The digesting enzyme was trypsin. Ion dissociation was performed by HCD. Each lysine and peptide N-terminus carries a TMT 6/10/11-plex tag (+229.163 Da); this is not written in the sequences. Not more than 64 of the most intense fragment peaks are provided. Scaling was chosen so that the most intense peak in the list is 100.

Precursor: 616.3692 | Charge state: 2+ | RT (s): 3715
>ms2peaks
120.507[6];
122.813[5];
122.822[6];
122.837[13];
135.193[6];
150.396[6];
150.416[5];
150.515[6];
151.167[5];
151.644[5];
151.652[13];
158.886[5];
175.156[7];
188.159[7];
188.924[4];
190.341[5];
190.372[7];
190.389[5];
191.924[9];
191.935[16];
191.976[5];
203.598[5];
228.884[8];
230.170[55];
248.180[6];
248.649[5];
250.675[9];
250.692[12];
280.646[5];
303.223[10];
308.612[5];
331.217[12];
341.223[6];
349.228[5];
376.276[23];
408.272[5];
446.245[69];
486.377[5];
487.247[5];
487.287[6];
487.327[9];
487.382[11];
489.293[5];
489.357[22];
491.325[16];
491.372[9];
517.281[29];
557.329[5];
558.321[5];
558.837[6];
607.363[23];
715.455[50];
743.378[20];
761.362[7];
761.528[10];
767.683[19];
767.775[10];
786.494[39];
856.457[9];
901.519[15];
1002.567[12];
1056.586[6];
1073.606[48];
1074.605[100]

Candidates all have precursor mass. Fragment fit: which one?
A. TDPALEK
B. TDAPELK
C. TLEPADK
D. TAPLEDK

It's B: TDAPELK.

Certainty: 0.98
Interpreted peaks: 230.170: intact tag, 303.223: a1, 331.217: b1, 349.228: y4-H2O^2+, 376.276: y1, 446.245: b2, 489.357: y2, 517.281: b3, 607.363: parent-H2O^2+, 715.455: y4, 743.378: b5, 786.494: y5, 856.457: b6, 901.519: y6